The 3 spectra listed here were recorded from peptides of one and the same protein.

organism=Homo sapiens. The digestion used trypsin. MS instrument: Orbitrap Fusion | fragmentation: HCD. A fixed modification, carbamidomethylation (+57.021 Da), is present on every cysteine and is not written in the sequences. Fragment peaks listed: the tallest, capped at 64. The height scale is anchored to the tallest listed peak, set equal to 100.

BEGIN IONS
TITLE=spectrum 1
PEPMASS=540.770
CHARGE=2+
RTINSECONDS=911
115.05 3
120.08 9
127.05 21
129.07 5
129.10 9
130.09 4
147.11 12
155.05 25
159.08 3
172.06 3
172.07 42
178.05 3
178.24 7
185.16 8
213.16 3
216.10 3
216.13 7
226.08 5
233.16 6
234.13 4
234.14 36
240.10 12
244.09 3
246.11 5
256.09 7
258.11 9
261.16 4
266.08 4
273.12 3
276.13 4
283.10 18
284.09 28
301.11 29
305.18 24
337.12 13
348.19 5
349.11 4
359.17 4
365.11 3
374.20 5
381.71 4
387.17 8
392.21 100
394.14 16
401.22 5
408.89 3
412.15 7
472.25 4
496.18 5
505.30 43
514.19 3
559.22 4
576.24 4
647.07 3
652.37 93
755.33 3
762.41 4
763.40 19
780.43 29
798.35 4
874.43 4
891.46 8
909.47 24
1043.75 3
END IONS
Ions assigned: 147.11 [y1] | 234.14 [y2] | 305.18 [y3] | 392.21 [y4] | 505.30 [y5] | 652.37 [y6] | 780.43 [y7] | 909.47 [y8] | 172.07 [b2] | 301.11 [b3] | 576.24 [b5] | 129.10 [y1-H2O] | 130.09 [y1-NH3] | 216.13 [y2-H2O] | 374.20 [y4-H2O] | 762.41 [y7-H2O] | 763.40 [y7-NH3] | 381.71 [y7-H2O^2] | 891.46 [y8-H2O] | 155.05 [b2-NH3] | 283.10 [b3-H2O] | 284.09 [b3-NH3] | 412.15 [b4-NH3] | 559.22 [b5-NH3] | 273.12 [a3] | 159.08 [int SA] | 216.10 [int NE-CO] | 226.08 [int NE-H2O] | 233.16 [int FI-CO] | 240.10 [int EQ-H2O] | 244.09 [int NE] | 246.11 [int SAS] | 258.11 [int EQ] | 261.16 [int FI] | 276.13 [int QF] | 348.19 [int FIS] | 120.08 [F immonium]
Peptide call: GNEQFISASK 0.99

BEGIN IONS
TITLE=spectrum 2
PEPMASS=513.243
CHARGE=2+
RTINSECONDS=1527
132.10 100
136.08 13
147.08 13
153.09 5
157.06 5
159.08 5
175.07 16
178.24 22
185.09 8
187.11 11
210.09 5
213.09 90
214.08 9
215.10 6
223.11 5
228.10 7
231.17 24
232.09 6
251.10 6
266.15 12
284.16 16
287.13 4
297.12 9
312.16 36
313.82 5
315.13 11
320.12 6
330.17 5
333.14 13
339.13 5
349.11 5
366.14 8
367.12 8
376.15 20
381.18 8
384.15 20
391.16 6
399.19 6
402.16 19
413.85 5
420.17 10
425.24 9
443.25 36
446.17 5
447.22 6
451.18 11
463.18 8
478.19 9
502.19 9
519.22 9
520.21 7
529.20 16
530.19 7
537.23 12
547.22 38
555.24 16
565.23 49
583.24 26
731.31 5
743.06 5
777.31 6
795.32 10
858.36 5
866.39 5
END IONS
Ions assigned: 132.10 [y1] | 231.17 [y2] | 443.25 [y4] | 175.07 [b2] | 232.09 [b3] | 333.14 [b4] | 420.17 [b5] | 583.24 [b6] | 795.32 [b8] | 425.24 [y4-H2O] | 157.06 [b2-H2O] | 214.08 [b3-H2O] | 315.13 [b4-H2O] | 402.16 [b5-H2O] | 565.23 [b6-H2O] | 777.31 [b8-H2O] | 147.08 [a2] | 555.24 [a6] | 159.08 [int GT] | 185.09 [int PD-CO] | 187.11 [int DV-CO] | 213.09 [int PD] | 215.10 [int DV] | 223.11 [int SY-CO] | 251.10 [int SY] | 312.16 [int PDV] | 376.15 [int YPD] | 463.18 [int SYPD] | 136.08 [Y immonium]
Peptide call: SSGTSYPDVL 0.99

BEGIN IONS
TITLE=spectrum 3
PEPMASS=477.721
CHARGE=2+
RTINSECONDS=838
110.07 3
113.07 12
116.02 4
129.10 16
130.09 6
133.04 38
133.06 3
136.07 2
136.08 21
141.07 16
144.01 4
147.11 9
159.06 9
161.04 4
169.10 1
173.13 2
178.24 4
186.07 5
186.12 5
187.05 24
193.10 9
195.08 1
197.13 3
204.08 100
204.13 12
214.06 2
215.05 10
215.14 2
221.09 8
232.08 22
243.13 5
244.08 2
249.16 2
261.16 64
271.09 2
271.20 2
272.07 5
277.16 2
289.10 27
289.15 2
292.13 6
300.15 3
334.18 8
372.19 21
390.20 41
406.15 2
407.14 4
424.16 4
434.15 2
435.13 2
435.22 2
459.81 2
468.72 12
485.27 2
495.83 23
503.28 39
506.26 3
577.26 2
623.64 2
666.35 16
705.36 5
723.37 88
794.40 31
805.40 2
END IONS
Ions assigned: 147.11 [y1] | 204.13 [y2] | 261.16 [y3] | 390.20 [y4] | 503.28 [y5] | 666.35 [y6] | 723.37 [y7] | 794.40 [y8] | 232.08 [b2] | 289.10 [b3] | 129.10 [y1-H2O] | 130.09 [y1-NH3] | 186.12 [y2-H2O] | 372.19 [y4-H2O] | 485.27 [y5-H2O] | 705.36 [y7-H2O] | 214.06 [b2-H2O] | 271.09 [b3-H2O] | 434.15 [b4-H2O] | 133.04 [a1] | 204.08 [a2] | 468.72 [p-H2O^2] | 193.10 [int GY-CO] | 215.14 [int LE-CO] | 221.09 [int GY] | 243.13 [int LE] | 249.16 [int YL-CO] | 277.16 [int YL] | 292.13 [int AGY] | 300.15 [int LEG] | 334.18 [int GYL] | 136.08 [Y immonium]
Peptide call: CAGYLEGGK 0.99

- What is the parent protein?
  Serine protease 1 (PRSS1, P00760, Bos taurus).

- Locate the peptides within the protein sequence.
  GNEQFISASK (83-92), SSGTSYPDVL (149-158), CAGYLEGGK (185-193).

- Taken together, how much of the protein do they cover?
  The peptides include 29 of the 246 residues of the protein (12%).